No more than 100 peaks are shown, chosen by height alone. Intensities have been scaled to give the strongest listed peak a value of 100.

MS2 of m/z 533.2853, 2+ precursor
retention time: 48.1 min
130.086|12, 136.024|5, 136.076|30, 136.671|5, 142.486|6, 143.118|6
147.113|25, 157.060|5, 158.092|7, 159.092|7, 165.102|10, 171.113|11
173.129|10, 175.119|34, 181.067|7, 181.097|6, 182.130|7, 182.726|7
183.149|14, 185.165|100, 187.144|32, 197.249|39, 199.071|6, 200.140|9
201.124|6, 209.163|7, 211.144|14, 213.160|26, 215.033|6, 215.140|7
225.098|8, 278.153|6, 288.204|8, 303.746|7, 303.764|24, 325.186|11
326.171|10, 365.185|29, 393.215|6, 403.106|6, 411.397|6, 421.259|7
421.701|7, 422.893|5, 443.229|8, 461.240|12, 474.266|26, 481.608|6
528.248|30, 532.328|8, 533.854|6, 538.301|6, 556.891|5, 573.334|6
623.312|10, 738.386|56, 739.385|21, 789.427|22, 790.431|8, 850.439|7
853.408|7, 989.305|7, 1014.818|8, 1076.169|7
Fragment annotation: 147.113 = y1+; 278.153 = y2+; 365.185 = y3+; 528.248 = y4+; 738.386 = y6+; 853.408 = y7+; 213.160 = b2+; 130.086 = y1-NH3+; 185.165 = a2+; 326.171 = internal-DPL; 461.240 = internal-PLYS; 136.076 = imm Y; 739.385 = y6+ 13C
Peptide matches:
* LVDPLYSMK (prob. 0.99)
Modifications: none; Error: -1.5 ppm; Matched intensity: 42%; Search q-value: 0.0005; Observed mass: 1064.556 Da; Stretches of unproven order: L1-V2, P4-L5

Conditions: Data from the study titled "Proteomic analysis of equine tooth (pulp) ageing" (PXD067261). Taxon: Equus caballus. Label-free proteomics of horse cheek tooth dental pulp to characterise protein changes with ageing and dental disease. Teeth came from mature adult, old healthy and diseased (apical infection) horses, with old healthy teeth as age-matched controls for disease. Sample details: material: dental pulp of cheek tooth; extract: guanidine hydrochloride extract. Proteins were subjected to digestion with trypsin. The experiment used Q Exactive HF as its mass spectrometer.